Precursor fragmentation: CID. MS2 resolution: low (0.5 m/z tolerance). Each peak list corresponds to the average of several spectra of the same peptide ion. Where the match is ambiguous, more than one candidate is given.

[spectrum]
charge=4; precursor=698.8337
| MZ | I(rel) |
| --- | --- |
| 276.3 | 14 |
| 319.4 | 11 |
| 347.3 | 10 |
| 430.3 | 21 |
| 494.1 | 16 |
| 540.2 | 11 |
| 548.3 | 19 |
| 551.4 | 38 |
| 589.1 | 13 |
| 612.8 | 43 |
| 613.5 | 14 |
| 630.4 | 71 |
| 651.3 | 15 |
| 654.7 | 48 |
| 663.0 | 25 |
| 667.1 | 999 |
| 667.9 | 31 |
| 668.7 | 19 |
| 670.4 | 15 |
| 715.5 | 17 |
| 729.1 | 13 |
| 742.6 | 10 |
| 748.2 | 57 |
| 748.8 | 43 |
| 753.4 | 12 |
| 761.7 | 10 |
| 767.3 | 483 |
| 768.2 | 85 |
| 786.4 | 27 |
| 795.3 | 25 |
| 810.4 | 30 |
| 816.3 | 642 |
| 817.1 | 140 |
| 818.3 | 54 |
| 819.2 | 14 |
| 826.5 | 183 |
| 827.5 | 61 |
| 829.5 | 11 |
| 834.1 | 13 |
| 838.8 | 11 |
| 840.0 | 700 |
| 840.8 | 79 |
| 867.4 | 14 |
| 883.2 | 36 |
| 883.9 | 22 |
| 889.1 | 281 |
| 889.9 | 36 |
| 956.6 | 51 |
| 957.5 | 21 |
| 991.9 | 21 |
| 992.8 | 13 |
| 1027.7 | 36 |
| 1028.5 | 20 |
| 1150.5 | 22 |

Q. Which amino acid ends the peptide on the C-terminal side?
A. K = lysine.

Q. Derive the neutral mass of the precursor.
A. Neutral mass = 4 × (m/z − 1.00728) = 2791.306 Da.

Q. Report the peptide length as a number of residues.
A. 26 amino acid residues.

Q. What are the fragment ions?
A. 612.8 -> y10^2, 748.2 -> y20^3, 767.3 -> y21^3, 810.4 -> b9, 816.3 -> y22^3, 826.5 -> y14^2, 840.0 -> y23^3, 889.1 -> y24^3, 956.6 -> y16^2, 991.9 -> y17^2, 1027.7 -> y18^2

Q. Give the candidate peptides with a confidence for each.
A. GAFAM(ox)GGMAAFIPSKDEEHNNQVLNK
Match confidence: 85%
Alternatives: GAFAMGGM(ox)AAFIPSKDEEHNNQVLNK [15%]
The site of the modification is ambiguous.

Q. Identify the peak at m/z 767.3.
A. You are looking at y21^3 at m/z 767.3, which corresponds to the last 21 residues (GGMAAFIPSKDEEHNNQVLNK), charge 3+.